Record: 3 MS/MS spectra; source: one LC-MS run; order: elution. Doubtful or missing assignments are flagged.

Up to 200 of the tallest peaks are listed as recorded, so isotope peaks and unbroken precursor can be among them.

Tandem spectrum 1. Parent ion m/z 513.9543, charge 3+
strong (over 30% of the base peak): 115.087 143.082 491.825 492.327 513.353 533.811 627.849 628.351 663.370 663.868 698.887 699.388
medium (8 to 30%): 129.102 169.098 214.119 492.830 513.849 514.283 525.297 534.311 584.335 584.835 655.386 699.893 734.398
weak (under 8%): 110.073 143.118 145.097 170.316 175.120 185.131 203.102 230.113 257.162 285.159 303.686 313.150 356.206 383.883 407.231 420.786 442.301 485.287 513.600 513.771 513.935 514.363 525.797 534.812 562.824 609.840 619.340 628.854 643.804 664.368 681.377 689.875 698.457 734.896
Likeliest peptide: AAAASTPASRPPKRSA selected as M+1, 99%
Modified residues: none
Molecular formula: C64H111N23O21
Matched intensity: 62%
Measured neutral mass: 1538.841 Da (M+1 peak)
Peak annotations:
- 115.087: a2
- 143.082: b2
- 169.098: int. PA
- 214.119: b3
- 230.113: int. AAS
- 257.162: a4
- 285.159: b4
- 485.287: y9²⁺
- 525.297: y10-NH3²⁺
- 525.797: y10-NH3²⁺ 13C
- 533.811: y10²⁺
- 534.311: y10²⁺ 13C
- 534.812: y10²⁺ 13C2
- 584.335: y11²⁺
- 584.835: y11²⁺ 13C
- 619.340: y12-NH3²⁺
- 627.849: y12²⁺
- 628.351: y12²⁺ 13C
- 628.854: y12²⁺ 13C2
- 655.386: y6
- 663.370: y13²⁺
- 663.868: y13²⁺ 13C
- 664.368: y13²⁺ 13C2
- 698.887: y14²⁺
- 699.388: y14²⁺ 13C
- 699.893: y14²⁺ 13C2

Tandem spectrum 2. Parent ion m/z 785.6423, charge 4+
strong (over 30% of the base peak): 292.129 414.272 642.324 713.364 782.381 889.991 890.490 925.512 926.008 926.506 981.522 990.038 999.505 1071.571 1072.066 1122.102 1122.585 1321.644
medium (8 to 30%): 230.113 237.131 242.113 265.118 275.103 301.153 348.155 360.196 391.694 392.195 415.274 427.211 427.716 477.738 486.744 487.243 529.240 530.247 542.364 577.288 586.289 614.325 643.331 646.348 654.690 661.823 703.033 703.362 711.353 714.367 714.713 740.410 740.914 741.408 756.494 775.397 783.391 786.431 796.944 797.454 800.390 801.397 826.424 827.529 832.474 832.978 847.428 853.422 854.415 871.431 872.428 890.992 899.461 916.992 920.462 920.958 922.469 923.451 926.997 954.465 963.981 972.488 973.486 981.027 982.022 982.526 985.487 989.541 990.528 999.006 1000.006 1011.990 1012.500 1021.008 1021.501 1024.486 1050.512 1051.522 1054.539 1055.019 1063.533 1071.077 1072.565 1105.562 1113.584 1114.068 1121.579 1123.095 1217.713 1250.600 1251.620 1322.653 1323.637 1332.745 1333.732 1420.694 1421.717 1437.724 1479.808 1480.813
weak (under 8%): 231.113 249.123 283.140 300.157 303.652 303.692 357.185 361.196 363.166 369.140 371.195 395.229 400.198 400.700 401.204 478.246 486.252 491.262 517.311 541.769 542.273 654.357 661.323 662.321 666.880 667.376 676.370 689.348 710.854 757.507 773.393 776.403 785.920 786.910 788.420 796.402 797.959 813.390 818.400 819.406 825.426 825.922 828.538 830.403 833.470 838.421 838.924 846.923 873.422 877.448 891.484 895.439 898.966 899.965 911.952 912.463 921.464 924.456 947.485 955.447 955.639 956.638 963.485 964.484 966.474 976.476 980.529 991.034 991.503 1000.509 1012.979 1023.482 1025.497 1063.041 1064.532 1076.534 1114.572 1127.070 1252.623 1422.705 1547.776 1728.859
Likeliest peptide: HVYEIASATQAEFAKVAE(cam)AQYEEQNKK, 30%
Measured neutral mass: 3138.540 Da
Peak annotations:
- 230.113: int. ASA
- 237.131: b2
- 283.140: int. ATQ-H2O
- 301.153: int. ATQ
- 348.155: int. AEF
- 357.185: b6²⁺
- 363.166: int. AQY
- 391.694: b7-H2O²⁺
- 392.195: b7-H2O²⁺ 13C
- 400.198: b3
- 401.204: int. EIAS
- 427.211: b8-H2O²⁺
- 427.716: b8-H2O²⁺ 13C
- 477.738: b9-H2O²⁺
- 486.744: b9²⁺
- 487.243: b9²⁺ 13C
- 517.311: y4
- 529.240: b4
- 530.247: b4 13C
- 541.769: b10-H2O²⁺
- 577.288: b11-H2O²⁺
- 586.289: b11²⁺
- 642.324: b5
- 643.331: b5 13C
- 646.348: y5
- 713.364: b6
- 714.367: b6 13C
- 775.397: y6
- 776.403: y6 13C
- 782.381: b7-H2O
- 783.391: b7-H2O 13C
- 800.390: b7
- 801.397: b7 13C
- 838.421: y14-NH3²⁺
- 838.924: y14-NH3²⁺ 13C
- 846.923: y14²⁺
- 853.422: b8-H2O
- 871.431: b8
- 872.428: b8 13C
- 911.952: y15-NH3²⁺
- 920.462: y15²⁺
- 920.958: y15²⁺ 13C
- 921.464: y15²⁺ 13C2
- 954.465: b9-H2O
- 972.488: b9
- 973.486: b9 13C
- 976.476: y16-NH3²⁺
- 1011.990: y17-NH3²⁺
- 1012.500: y17-NH3²⁺ 13C
- 1323.637: y10
- 1728.859: b16-NH3

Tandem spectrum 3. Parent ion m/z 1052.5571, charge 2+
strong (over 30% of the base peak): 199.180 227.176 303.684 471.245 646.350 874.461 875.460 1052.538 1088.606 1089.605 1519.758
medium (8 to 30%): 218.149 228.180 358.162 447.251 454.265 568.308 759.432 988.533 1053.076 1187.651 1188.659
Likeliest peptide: LLEDIDDTVTIDIAQTQAK selected as M+2, 99%
Modified residues: none
Molecular formula: C90H152N22O35
Matched intensity: 71%
Measured neutral mass: 2103.100 Da (M+2 peak)
Peak annotations:
- 199.180: a2
- 218.149: y2
- 227.176: b2
- 228.180: b2 13C
- 358.162: int. LED
- 447.251: y4
- 471.245: b4
- 646.350: y6
- 759.432: y7
- 874.461: y8
- 875.460: y8 13C
- 1088.606: y10
- 1089.605: y10 13C
- 1187.651: y11
- 1188.659: y11 13C

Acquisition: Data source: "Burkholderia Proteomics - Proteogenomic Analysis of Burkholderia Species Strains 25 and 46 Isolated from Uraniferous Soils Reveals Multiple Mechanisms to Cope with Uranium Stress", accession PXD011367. The sample is from Burkholderia sp. H5.7(2011). Sample details: strain: SRS-46; genome: SAMN08567954; material: cells; treatment: uranyl nitrate; dose: 1000 µM uranium; time: 1 day; medium: 4 M medium with 0.04% yeast extract. Enzyme: trypsin. The mass spectrometer used for acquisition was Q Exactive.